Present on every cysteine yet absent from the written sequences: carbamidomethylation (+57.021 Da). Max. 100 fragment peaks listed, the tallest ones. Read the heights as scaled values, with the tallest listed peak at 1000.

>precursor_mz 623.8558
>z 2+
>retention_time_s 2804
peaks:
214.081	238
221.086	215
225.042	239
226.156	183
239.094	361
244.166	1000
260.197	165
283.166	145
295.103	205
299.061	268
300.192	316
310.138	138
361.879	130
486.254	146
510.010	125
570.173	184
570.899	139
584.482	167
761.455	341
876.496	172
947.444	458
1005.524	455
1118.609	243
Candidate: KLEDGPK(+72.02)FLK
Est. probability: 0.85
Competing matches: none found
Mods: lactylation on K7
Precursor error: +0.1 ppm
Explained intensity: 22%
Cleavages seen: 4 of 9
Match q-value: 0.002
Order not shown by the fragments: E3-D4, G5-F8, L9-K10
Labelled peaks:
* 260.20 = y2 +LK
* 761.46 = y6
* 1005.52 = y8 +ED
* 1118.61 = y9 +L
* 486.25 = b4

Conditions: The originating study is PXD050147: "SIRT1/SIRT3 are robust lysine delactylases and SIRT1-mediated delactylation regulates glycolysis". This sample is of Homo sapiens origin. The sample: strain: HepG2; material: cells; health: hepatoblastoma; genotype: SIRT1 knockout; extract: lysine lactylation peptide enrichment (pan anti-Kla). Digested with trypsin. Spectra were recorded on Q Exactive HF using HCD fragmentation.